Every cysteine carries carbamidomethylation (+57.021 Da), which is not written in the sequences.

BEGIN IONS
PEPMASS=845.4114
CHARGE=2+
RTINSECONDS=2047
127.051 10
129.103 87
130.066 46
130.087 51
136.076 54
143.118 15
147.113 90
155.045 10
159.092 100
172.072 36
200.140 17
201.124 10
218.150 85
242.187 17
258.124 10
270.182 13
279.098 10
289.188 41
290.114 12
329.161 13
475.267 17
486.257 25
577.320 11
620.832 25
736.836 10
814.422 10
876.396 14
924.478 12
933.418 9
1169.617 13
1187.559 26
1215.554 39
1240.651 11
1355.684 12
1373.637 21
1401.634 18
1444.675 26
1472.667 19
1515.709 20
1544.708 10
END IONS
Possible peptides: {"GNYDAAQRGPGGAWAAK": "99%"}
Mods: none; Molecular formula: C73H108N24O23; Monoisotopic mass: 1688.8019 Da; Mass error: +3.7 ppm; Matched intensity: 82%; Bonds covered: 10 of 16; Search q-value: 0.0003; Precursor neutral mass: 1688.808 Da
Assigned peaks: y1-H2O 129.103; y1-NH3 130.087; imm Y 136.076; y1 147.113; b2-NH3 155.045; imm W 159.092; b2 172.072; y2-H2O 200.140; y2-NH3 201.124; y2 218.150; internal AW 258.124; internal YD 279.098; y3 289.188; internal AWA 329.161; y4 475.267; y13++ 620.832; b15++ 736.836; y9 814.422; b8 876.396; b9 933.418; y12 1169.617; a13 1187.559; b13 1215.554; y13 1240.651; y14 1355.684; a14 1373.637; b14 1401.634; a15 1444.675; b15 1472.667

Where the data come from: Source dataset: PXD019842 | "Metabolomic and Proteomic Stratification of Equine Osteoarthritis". The sample derives from Equus caballus. The sample: material: synovial fluid; extract: ProteoMiner depleted. Digested with trypsin. Data acquired on Q Exactive.